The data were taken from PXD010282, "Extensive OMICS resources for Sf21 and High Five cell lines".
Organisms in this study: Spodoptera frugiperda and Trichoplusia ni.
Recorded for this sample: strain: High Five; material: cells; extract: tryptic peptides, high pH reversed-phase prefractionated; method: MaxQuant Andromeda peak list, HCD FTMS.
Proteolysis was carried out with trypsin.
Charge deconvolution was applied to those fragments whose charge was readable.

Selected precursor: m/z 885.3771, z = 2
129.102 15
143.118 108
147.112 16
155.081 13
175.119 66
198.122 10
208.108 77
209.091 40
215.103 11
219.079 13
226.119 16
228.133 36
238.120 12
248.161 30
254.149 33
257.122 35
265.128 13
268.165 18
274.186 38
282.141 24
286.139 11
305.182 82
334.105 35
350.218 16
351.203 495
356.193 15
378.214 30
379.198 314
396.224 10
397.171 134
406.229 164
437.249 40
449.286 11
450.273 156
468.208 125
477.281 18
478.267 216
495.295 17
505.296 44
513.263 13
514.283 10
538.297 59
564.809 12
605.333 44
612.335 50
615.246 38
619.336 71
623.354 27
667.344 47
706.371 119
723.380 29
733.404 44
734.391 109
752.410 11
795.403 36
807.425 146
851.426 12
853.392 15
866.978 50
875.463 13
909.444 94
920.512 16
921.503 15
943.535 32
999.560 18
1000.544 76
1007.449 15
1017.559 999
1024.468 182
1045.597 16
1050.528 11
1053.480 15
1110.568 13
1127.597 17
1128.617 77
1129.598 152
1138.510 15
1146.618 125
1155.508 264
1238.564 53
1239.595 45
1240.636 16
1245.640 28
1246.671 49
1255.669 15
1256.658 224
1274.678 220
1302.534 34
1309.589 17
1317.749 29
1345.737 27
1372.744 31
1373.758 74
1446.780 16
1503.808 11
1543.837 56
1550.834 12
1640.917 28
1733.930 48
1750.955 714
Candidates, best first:
1. (pyro)-QAVDAM(ox)MDNQETYVR [99%]
PTMs: cyclisation to pyroglutamate on the N-terminus and oxidation on M6; Chemical formula: C72H112N20O28S2; Theoretical neutral mass: 1768.7396 Da; Bond coverage: 12 of 14; Precursor neutral mass: 1768.740 Da; Residues the ladder does not order: Q1-V3
Assigned peaks: 155.081 [a_2]; 175.119 [y_1]; 254.149 [a_3]; 274.186 [y_2]; 282.141 [b_3]; 397.171 [b_4]; 437.249 [y_3]; 468.208 [b_5]; 538.297 [y_4]; 615.246 [b_6]; 667.344 [y_5]; 795.403 [y_6]; 909.444 [y_7]; 1007.449 [y_8-NH3]; 1024.468 [y_8]; 1155.508 [y_9]; 1302.534 [y_10]; 1309.589 [y_11-CH4SO]